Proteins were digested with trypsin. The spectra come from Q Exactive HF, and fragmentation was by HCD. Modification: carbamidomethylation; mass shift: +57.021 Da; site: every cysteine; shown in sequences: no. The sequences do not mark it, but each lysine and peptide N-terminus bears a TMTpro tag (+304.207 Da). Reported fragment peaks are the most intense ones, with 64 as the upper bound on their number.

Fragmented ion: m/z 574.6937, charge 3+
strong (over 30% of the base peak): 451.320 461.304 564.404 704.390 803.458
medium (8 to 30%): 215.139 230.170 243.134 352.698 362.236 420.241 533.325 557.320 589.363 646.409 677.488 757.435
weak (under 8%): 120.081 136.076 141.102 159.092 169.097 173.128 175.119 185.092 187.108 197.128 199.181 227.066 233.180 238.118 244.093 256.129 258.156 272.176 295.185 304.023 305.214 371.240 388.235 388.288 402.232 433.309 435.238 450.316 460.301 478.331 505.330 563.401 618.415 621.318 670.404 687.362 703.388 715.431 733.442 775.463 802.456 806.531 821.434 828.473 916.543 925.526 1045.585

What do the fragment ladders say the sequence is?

Precursor m/z = 574.6937, charge = 3+, neutral mass = 1721.059 Da.

Beginning at water plus a proton (19.018), read the y ions from the C-terminus:
y1 451.320: +432.302 = K(+304.21)
y2 564.404: +113.084 = L/I
y3 677.488: +113.084 = L/I
y4 806.531: +129.043 = E
Whole peptide (MH+) minus the last y ion: 915.54 = a stretch that the mass alone does not identify

b series, reading in from the N-terminus, initial value a proton (1.007):
b1 362.236: +361.229 = G with the terminal +304.21
b2 461.304: +99.068 = V
b3 589.363: +128.059 = Q
b4 704.390: +115.027 = D
b5 803.458: +99.068 = V
b6 916.543: +113.085 = L/I
b7 1045.585: +129.042 = E
Last b -> MH+ - H2O (whole peptide): 658.47 = a stretch that the mass alone does not identify

matched_peptide = GVQDVLEILK; calculated_mass = 1721.058 Da. The mass differences alone cannot distinguish L from I.

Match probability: 99%
Ion assignments: 451.320 y1, 564.404 y2, 677.488 y3, 806.531 y4, 362.236 b1, 461.304 b2, 589.363 b3, 704.390 b4, 803.458 b5, 916.543 b6, 1045.585 b7, 687.362 b4-NH3, 433.309 a2, 775.463 a5, 215.139 internal LE-CO, 243.134 internal LE, 244.093 internal QD, 305.214 tag ion
Likely interfering peptide: DLLSPASIWLM(ox)R (3+, m/z 574.66): 175.119 y1, 435.238 y3, 533.325 b2, 621.318 y4, 646.409 b3, 733.442 b4, 821.434 y6